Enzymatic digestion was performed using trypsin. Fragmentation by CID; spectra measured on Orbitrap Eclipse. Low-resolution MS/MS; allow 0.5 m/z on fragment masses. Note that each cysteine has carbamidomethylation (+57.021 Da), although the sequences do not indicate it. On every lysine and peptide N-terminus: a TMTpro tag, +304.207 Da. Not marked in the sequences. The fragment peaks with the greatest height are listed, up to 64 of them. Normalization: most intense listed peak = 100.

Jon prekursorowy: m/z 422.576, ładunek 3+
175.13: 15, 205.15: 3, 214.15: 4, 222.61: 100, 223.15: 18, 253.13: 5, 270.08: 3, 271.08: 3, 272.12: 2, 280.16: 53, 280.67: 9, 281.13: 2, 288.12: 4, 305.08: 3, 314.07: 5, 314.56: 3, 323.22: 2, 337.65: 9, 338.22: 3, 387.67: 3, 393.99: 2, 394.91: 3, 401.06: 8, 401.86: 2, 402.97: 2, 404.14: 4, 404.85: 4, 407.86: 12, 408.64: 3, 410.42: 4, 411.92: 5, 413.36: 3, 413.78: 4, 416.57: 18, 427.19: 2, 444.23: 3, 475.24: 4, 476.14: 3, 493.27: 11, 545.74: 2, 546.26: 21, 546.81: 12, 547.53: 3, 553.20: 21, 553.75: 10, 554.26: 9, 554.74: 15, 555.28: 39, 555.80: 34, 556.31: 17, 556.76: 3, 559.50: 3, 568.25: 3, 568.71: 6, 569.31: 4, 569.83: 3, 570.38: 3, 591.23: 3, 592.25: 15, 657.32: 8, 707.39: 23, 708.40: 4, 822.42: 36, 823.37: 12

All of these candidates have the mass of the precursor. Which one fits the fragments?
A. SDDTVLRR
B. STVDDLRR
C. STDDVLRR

STVDDLRR (B).

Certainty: 99%
Interpreted peaks:
175.13,y1
222.61,y3^2+
280.16,y4^2+
337.65,y5^2+
416.57,parent-H2O^3+
444.23,y3
475.24,b2-H2O
493.27,b2
546.26,b7^2+
592.25,b3
707.39,b4
708.40,b4 iso1
822.42,b5
823.37,b5 iso1